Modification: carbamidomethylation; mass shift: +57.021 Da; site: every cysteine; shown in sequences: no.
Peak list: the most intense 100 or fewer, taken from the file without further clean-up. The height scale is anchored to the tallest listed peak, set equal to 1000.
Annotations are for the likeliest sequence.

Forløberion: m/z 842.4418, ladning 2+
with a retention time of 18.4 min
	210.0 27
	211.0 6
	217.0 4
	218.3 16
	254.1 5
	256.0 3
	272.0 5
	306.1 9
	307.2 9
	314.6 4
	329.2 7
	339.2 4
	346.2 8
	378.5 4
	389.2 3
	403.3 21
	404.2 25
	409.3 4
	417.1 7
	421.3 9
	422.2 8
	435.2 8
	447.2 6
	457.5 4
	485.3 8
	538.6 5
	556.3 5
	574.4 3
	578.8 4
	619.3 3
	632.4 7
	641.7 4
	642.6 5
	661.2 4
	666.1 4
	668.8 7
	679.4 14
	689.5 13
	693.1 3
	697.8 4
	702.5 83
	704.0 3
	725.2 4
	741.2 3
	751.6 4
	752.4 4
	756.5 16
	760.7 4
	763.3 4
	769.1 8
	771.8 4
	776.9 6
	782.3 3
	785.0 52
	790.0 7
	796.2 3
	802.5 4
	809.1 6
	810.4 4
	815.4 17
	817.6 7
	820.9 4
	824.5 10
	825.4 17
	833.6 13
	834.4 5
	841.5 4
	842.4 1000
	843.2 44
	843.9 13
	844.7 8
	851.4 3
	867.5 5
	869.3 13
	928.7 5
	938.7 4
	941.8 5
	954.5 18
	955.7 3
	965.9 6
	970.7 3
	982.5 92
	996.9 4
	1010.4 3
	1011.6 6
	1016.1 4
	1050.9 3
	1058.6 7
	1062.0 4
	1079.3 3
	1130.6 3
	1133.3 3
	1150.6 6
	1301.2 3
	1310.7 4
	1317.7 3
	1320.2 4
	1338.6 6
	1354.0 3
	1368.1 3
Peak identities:
y2: 218.3
y4: 346.2
y5: 447.2
y8: 702.5
y9: 815.4
y17^2: 785.0
b9: 869.3
b9^2: 435.2
b10: 982.5
b12: 1150.6
b9-18: 851.4
a10: 954.5
parent-18^2: 833.6
Peptide: DGRGAGQNIIPASTGAAK (confidence 0.99)
PTMs: none | Elemental formula: C69H118N24O25 | Error: -0.6 ppm | Share of listed intensity explained: 18% | Cleavages seen: 7 of 17 | Order not shown by the fragments: G2-I9, P11-A12, G15-A16, A17-K18

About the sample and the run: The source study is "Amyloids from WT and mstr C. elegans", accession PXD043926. This one is from Caenorhabditis elegans. Sample conditions: strain: N2; genotype: wild type; material: whole worms; time: young adult; extract: amyloid enrichment (water-recovered, NaCl-precipitated insoluble fraction). Protein cleavage by trypsin. Fragmentation: HCD; instrument: Orbitrap Fusion Lumos. Fragment masses are of low resolution, good to about 0.5 m/z.